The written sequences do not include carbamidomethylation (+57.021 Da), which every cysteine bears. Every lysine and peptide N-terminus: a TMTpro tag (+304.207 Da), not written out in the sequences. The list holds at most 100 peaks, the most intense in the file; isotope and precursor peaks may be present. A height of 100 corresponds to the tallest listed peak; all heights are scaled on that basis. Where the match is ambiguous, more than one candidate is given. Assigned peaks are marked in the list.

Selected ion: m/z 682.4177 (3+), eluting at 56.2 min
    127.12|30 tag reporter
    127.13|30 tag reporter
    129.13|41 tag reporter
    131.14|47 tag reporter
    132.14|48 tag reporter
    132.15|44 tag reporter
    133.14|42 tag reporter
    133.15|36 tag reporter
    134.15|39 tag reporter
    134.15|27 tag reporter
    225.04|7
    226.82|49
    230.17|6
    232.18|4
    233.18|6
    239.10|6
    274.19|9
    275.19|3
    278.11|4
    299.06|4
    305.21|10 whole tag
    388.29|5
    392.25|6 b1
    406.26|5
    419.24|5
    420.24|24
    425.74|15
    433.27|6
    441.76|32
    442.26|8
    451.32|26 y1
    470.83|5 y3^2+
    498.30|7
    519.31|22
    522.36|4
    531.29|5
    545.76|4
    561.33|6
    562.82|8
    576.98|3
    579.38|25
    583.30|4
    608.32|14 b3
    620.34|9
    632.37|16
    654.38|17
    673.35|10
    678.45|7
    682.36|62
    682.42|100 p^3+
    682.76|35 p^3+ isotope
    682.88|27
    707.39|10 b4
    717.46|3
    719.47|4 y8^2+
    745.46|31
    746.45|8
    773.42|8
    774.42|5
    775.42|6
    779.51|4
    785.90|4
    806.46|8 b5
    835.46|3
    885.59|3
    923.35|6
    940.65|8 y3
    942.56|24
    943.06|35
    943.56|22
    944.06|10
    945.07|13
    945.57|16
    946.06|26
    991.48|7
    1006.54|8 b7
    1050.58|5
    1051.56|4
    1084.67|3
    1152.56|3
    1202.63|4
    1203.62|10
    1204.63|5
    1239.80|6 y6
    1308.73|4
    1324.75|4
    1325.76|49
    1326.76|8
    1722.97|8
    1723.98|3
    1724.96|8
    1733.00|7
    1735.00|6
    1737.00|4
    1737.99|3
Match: STDVVAQ[Deamidated]VGKK - moderate
Neutral mass: 2044.231 Da

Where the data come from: The enzyme used for digestion was trypsin. Recorded on Orbitrap Fusion Lumos.